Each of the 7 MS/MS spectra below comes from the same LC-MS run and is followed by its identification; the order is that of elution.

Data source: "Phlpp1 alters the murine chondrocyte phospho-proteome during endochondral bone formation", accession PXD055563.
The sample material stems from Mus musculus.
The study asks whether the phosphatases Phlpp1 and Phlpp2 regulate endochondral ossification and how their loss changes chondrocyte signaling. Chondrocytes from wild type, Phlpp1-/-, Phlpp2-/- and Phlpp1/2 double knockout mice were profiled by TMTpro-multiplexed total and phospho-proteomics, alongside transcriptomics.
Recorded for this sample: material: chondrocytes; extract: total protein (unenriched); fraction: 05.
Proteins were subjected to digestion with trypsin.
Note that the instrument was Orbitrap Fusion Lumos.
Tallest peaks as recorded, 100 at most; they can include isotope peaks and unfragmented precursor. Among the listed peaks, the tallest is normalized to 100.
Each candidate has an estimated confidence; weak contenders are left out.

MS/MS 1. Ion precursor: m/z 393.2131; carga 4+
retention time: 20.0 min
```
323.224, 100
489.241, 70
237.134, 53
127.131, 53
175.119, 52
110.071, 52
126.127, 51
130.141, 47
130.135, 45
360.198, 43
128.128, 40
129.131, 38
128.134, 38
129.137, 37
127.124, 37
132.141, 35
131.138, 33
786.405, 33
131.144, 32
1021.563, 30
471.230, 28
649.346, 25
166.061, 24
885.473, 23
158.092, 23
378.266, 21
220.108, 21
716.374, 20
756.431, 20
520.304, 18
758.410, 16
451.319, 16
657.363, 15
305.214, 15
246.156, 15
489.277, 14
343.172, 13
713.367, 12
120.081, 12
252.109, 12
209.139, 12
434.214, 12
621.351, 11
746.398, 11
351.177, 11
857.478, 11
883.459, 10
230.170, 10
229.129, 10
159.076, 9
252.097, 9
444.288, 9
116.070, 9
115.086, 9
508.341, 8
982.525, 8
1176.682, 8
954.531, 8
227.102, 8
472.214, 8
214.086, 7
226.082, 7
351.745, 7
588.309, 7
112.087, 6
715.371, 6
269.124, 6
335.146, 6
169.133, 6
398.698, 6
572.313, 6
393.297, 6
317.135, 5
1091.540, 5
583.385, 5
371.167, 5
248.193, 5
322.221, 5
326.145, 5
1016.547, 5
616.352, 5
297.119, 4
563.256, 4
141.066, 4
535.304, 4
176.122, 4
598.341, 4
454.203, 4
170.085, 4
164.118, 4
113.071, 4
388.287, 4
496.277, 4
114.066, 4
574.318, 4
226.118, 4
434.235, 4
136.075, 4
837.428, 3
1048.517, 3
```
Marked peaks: y1 = 175.12, y2 = 246.16, y3 = 360.20, y4 = 489.24, y5 = 588.31, b4 = 756.43, b5 = 885.47, b6 = 982.53, y1-NH3 = 158.09, y2-NH3 = 229.13, y3-NH3 = 343.17, y4-H2O = 471.23, y4-NH3 = 472.21, y7-H2O++ = 398.70, b5-H2O++ = 434.24, a5 = 857.48, a6 = 954.53, imm. H = 110.07, imm. R-NH3 = 112.09, cleaved tag = 305.21, reporter = 126.13, reporter = 127.12, reporter = 127.13, reporter = 128.13, reporter = 128.13, reporter = 129.13, reporter = 129.14, reporter = 130.14, reporter = 130.14, reporter = 131.14, reporter = 131.14, reporter = 132.14, y1 iso1 = 176.12
Suggested sequence: (tmtpro)-VHNTEPVENAR
Estimated probability: 0.99

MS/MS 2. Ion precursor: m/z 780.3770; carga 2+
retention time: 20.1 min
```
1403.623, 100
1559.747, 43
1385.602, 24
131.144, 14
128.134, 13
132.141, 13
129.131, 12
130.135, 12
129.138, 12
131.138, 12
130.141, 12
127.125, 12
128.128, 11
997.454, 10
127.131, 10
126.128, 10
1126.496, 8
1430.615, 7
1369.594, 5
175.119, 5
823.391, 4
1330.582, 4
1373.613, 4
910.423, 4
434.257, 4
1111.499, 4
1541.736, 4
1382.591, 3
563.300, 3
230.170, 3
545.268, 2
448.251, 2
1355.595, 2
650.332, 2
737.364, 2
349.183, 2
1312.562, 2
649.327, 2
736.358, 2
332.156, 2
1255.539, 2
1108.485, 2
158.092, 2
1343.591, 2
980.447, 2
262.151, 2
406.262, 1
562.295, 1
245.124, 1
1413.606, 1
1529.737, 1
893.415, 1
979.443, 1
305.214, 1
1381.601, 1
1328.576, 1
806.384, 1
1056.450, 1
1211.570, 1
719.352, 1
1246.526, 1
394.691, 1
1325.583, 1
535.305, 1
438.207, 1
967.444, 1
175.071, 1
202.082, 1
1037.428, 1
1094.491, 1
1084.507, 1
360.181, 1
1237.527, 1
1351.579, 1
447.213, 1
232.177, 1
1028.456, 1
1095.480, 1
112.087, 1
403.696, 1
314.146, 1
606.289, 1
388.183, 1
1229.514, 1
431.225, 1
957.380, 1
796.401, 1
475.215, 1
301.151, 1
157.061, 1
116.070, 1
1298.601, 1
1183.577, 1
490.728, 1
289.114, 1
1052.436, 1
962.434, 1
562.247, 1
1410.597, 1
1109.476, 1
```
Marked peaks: y1 = 175.12, y2 = 262.15, y3 = 349.18, y4 = 448.25, y5 = 562.30, y6 = 649.33, y7 = 736.36, y8 = 823.39, y9 = 910.42, y10 = 997.45, y11 = 1126.50, b1 = 434.26, b2 = 563.30, b3 = 650.33, b4 = 737.36, b9 = 1211.57, b10 = 1298.60, y1-NH3 = 158.09, y2-NH3 = 245.12, y3-NH3 = 332.16, y4-NH3 = 431.23, y5-NH3 = 545.27, y10-H2O = 979.44, y11-H2O = 1108.49, b4-H2O = 719.35, b5-H2O = 806.38, b6-H2O = 893.42, b7-H2O = 980.45, b8-H2O = 1094.49, b8-NH3 = 1095.48, a1 = 406.26, a2 = 535.31, a9 = 1183.58, precursor = 1559.75, internal SSN = 289.11, internal SNV = 301.15, internal SSNV = 388.18, imm. R-NH3 = 112.09, cleaved tag = 305.21, reporter = 126.13, reporter = 127.13, reporter = 127.13, reporter = 128.13, reporter = 128.13, reporter = 129.13, reporter = 129.14, reporter = 130.14, reporter = 130.14, reporter = 131.14, reporter = 131.14, reporter = 132.14
Suggested sequence: (tmtpro)-EESSSSSNVSSR
Estimated probability: 0.99

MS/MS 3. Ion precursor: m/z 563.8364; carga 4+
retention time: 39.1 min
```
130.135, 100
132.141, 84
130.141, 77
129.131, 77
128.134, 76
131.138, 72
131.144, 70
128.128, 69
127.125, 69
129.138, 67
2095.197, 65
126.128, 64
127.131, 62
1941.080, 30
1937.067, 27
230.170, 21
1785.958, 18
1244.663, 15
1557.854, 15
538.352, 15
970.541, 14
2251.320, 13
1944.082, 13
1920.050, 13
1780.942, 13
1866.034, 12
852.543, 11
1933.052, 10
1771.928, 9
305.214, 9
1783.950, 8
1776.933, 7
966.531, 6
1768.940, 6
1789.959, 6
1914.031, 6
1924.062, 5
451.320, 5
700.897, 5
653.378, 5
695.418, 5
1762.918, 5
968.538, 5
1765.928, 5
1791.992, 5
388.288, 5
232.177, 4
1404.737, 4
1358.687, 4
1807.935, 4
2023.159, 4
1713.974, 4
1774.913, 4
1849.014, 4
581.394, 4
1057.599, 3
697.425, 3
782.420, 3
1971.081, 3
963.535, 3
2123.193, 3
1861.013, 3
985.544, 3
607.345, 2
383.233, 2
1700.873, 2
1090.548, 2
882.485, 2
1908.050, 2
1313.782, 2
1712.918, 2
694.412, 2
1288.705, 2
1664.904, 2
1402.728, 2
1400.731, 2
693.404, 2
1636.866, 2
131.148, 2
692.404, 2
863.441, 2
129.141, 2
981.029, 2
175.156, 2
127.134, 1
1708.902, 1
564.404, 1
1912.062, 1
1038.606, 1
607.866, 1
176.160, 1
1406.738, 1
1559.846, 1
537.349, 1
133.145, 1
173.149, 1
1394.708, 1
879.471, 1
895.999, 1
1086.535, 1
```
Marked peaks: y1 = 451.32, y2 = 538.35, y3 = 653.38, y4 = 782.42, y5++ = 607.87, y7++ = 700.90, b2 = 852.54, b4 = 1038.61, cleaved tag = 305.21, reporter = 126.13, reporter = 127.13, reporter = 127.13, reporter = 127.13, reporter = 128.13, reporter = 128.13, reporter = 129.13, reporter = 129.14, reporter = 129.14, reporter = 130.14, reporter = 130.14, reporter = 131.14, reporter = 131.14, reporter = 131.15, reporter = 132.14, reporter = 133.15
Suggested sequence: (tmtpro)-K(tmtpro)DGEK(tmtpro)EDSK(tmtpro)
Estimated probability: 0.90

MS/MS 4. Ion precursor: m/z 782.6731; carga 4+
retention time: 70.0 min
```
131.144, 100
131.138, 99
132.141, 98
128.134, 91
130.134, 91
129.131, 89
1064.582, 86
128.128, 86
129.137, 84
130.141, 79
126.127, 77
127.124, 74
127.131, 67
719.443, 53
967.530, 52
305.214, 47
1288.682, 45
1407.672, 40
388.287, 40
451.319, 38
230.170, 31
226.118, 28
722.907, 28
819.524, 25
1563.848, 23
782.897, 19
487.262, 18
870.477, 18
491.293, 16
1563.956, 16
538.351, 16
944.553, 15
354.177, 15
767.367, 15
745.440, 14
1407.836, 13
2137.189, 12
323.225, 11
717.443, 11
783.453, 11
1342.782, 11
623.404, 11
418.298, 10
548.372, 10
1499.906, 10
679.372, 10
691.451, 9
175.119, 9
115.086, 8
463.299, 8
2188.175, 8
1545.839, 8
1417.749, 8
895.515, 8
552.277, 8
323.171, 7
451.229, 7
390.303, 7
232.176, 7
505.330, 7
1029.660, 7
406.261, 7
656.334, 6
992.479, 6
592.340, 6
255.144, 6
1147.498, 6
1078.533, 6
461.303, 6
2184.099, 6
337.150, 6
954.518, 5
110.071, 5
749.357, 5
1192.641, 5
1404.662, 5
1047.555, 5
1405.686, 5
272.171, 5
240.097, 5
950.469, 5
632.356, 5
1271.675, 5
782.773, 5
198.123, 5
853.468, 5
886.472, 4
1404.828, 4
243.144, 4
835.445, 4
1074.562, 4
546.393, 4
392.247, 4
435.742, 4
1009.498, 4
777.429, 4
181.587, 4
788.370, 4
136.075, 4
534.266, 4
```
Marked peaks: y1 = 175.12, y8 = 870.48, y8++ = 435.74, y9 = 967.53, y10 = 1064.58, y11 = 1192.64, y13 = 1417.75, y20 = 2184.10, b3 = 719.44, b5 = 944.55, y10-NH3 = 1047.56, a3 = 691.45, internal PQP = 323.17, internal PQQ = 354.18, internal QPPQ = 451.23, internal PPQQT = 552.28, cleaved tag = 305.21, reporter = 126.13, reporter = 127.12, reporter = 127.13, reporter = 128.13, reporter = 128.13, reporter = 129.13, reporter = 129.14, reporter = 130.13, reporter = 130.14, reporter = 131.14, reporter = 131.14, reporter = 132.14
Suggested sequence: (ac)-MLK(tmtpro)PQPPQQTSQPQQPPPTQQAVAR
Estimated probability: 0.90

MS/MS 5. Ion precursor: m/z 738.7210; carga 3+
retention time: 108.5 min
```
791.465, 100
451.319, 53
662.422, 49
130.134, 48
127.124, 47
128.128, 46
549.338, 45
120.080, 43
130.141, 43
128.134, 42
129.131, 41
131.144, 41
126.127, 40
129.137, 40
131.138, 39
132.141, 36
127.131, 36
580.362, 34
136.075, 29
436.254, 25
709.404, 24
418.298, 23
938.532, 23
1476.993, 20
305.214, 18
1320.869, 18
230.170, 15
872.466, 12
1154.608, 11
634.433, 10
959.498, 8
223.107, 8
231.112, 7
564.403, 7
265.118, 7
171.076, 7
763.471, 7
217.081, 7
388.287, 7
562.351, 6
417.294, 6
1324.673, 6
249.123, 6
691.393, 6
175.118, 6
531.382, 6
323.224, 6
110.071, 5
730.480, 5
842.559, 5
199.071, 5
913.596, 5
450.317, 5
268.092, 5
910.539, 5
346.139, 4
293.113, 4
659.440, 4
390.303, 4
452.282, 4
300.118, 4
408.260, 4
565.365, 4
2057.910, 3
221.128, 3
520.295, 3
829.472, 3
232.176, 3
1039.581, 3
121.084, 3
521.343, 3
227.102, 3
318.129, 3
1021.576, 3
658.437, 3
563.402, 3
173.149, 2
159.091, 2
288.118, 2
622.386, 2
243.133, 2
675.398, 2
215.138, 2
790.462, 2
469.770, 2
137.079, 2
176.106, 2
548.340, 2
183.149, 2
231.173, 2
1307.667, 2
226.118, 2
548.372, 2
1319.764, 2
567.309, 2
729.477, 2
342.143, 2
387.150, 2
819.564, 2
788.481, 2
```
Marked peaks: y1 = 451.32, y2 = 580.36, y3 = 709.40, y4 = 872.47, y5 = 959.50, b1 = 436.25, b2 = 549.34, b3 = 662.42, b4 = 791.47, b5 = 938.53, b6 = 1039.58, b7 = 1154.61, y2-H2O = 562.35, y3-H2O = 691.39, b6-H2O = 1021.58, b9-H2O = 1324.67, a1 = 408.26, a2 = 521.34, a3 = 634.43, a4 = 763.47, a5 = 910.54, internal TD-H2O = 199.07, internal LE-CO = 215.14, internal TD = 217.08, internal FT-CO = 221.13, internal FT-H2O = 231.11, internal LE = 243.13, internal FT = 249.12, internal YE-CO = 265.12, internal YE = 293.11, internal TDT-H2O = 300.12, internal TDT = 318.13, imm. F = 120.08, imm. Y = 136.08, cleaved tag = 305.21, reporter = 126.13, reporter = 127.12, reporter = 127.13, reporter = 128.13, reporter = 128.13, reporter = 129.13, reporter = 129.14, reporter = 130.13, reporter = 130.14, reporter = 131.14, reporter = 131.14, reporter = 132.14, imm. F iso1 = 121.08, imm. Y iso1 = 137.08
Suggested sequence: (tmtpro)-MLLEFTDTSYEEK(tmtpro)
Estimated probability: 0.99

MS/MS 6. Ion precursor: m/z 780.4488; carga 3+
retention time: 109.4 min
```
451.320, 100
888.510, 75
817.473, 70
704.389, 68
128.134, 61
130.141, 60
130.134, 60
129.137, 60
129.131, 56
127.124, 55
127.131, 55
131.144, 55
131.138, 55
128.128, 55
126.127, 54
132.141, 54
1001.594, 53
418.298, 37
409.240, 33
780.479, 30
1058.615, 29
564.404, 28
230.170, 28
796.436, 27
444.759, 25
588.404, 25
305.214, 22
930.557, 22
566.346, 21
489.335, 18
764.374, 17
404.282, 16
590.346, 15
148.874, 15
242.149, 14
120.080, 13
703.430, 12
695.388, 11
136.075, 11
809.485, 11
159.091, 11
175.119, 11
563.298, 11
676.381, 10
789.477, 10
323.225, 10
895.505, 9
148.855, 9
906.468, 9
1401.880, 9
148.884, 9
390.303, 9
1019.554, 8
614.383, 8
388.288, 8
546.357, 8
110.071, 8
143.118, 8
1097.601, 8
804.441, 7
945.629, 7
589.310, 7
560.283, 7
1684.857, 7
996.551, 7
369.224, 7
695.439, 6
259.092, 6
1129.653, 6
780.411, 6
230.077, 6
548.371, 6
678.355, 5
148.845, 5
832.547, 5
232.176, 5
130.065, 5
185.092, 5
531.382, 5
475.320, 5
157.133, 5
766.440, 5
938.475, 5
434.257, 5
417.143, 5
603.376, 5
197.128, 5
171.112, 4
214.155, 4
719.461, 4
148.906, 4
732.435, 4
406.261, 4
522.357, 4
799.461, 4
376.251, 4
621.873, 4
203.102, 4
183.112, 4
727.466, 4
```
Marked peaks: y1 = 451.32, y2 = 566.35, y3 = 695.39, y4 = 796.44, y5 = 895.51, y6 = 996.55, y7 = 1097.60, b1 = 404.28, b2 = 475.32, b3 = 590.35, b4 = 704.39, b5 = 817.47, b6 = 888.51, b7 = 1001.59, b8 = 1129.65, b5-H2O = 799.46, a5 = 789.48, internal TT-H2O = 185.09, internal TT = 203.10, internal IQ-CO = 214.16, internal DN = 230.08, internal IQ = 242.15, cleaved tag = 305.21, reporter = 126.13, reporter = 127.12, reporter = 127.13, reporter = 128.13, reporter = 128.13, reporter = 129.13, reporter = 129.14, reporter = 130.13, reporter = 130.14, reporter = 131.14, reporter = 131.14, reporter = 132.14
Suggested sequence: (tmtpro)-VADNLAIQLTTVTEDK(tmtpro)
Estimated probability: 0.99
Probable second peptide in the scan: (tmtpro)-LISTLIYK(tmtpro) (2+), giving b2 = 531.38, y2 = 614.38, b4 = 719.46, y3 = 727.47, b5 = 832.55, b6 = 945.63

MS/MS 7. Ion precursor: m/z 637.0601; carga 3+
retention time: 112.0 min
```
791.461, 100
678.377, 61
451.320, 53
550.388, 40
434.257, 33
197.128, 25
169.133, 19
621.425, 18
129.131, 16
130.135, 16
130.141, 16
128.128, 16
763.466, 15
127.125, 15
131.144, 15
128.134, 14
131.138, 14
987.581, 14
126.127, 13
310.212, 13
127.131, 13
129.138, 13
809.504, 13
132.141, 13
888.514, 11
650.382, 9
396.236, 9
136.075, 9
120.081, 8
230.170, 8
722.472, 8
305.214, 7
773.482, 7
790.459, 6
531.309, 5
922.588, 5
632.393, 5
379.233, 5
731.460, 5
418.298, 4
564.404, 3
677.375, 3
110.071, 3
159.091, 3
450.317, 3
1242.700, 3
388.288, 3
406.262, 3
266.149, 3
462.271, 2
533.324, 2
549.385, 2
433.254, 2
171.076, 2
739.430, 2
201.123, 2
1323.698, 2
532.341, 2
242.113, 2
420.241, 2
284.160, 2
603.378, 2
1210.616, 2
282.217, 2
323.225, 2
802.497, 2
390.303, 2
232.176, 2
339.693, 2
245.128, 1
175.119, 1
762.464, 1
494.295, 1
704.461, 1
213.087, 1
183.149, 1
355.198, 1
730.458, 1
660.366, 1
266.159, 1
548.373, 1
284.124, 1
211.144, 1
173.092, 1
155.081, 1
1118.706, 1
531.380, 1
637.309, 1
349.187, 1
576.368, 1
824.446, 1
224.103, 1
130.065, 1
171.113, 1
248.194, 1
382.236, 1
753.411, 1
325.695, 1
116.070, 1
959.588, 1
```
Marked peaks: y1 = 451.32, y2 = 550.39, y3 = 621.43, y4 = 722.47, y5 = 809.50, y6 = 922.59, y8 = 1118.71, b1 = 434.26, b2 = 531.31, b3 = 678.38, b4 = 791.46, b5 = 888.51, b6 = 987.58, y4-H2O = 704.46, b3-H2O = 660.37, a1 = 406.26, a3 = 650.38, a4 = 763.47, a6 = 959.59, internal TA-H2O = 155.08, internal PV-CO = 169.13, internal AV = 171.11, internal TA = 173.09, internal IP-CO = 183.15, internal PV = 197.13, internal LS = 201.12, internal IP = 211.14, internal PF = 245.13, internal IPV = 310.21, imm. F = 120.08, cleaved tag = 305.21, reporter = 126.13, reporter = 127.13, reporter = 127.13, reporter = 128.13, reporter = 128.13, reporter = 129.13, reporter = 129.14, reporter = 130.14, reporter = 130.14, reporter = 131.14, reporter = 131.14, reporter = 132.14
Suggested sequence: (tmtpro)-EPFIPVLSTAVK(tmtpro)
Estimated probability: 0.99